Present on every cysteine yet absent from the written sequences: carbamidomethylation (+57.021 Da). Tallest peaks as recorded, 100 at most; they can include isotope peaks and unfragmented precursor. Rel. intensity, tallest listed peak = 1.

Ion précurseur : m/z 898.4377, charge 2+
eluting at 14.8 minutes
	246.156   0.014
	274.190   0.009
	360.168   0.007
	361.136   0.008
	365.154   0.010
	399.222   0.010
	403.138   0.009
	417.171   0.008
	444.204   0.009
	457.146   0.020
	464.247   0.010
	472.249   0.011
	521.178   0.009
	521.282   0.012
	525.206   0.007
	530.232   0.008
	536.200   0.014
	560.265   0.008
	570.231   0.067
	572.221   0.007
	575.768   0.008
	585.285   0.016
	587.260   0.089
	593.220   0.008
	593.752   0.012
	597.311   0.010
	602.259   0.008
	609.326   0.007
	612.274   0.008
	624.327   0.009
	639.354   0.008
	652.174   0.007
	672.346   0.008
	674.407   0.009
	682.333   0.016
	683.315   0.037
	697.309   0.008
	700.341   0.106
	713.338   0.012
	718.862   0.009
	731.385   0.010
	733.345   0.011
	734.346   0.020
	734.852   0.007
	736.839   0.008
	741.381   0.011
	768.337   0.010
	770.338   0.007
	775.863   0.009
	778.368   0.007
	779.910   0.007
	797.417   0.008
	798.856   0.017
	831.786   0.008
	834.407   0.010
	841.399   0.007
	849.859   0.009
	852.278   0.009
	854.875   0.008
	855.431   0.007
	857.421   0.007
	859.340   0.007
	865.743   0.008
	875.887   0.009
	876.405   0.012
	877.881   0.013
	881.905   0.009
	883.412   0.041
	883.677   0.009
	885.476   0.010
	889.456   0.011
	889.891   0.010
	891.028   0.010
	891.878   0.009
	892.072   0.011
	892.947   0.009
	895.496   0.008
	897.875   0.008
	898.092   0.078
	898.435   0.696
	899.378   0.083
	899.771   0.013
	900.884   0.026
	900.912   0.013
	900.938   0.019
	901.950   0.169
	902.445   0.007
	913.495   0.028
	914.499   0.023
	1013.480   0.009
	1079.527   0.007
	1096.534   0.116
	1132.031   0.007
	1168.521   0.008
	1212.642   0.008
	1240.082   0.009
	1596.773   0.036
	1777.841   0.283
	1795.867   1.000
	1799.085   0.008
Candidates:
1) QACNILPDGTSEHVVR	90%
Modified residues: only the fixed ones; Formula: C74H122N24O26S; Calculated monoisotopic mass: 1794.8683 Da; Backbone bonds with an ion: 6 of 15; Protein's organism: Akkermansia muciniphila; Observed mass: 1794.861 Da; Termini: one end was not made by the enzyme
What each peak is: 274.19 y2+, 361.14 internal DGTS, 457.15 b4-NH3+, 570.23 b5-NH3+, 587.26 b5+, 639.35 y5+, 672.35 a6+, 682.33 b6-H2O+, 683.32 b6-NH3+, 700.34 b6+, 834.41 y15++, 898.44 p++, 1096.53 y10+, 1596.77 y14+, 1795.87 p+

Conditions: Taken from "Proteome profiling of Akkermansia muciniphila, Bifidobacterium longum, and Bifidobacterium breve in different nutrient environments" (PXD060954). Source organism: Akkermansia muciniphila ATCC BAA-835. Recorded for this sample: strain: ATCC BAA-835; treatment: monoculture; medium: BHI base medium; material: cell pellet; time: 24 h. The proteins were cleaved with trypsin. The experiment used timsTOF Pro as its mass spectrometer.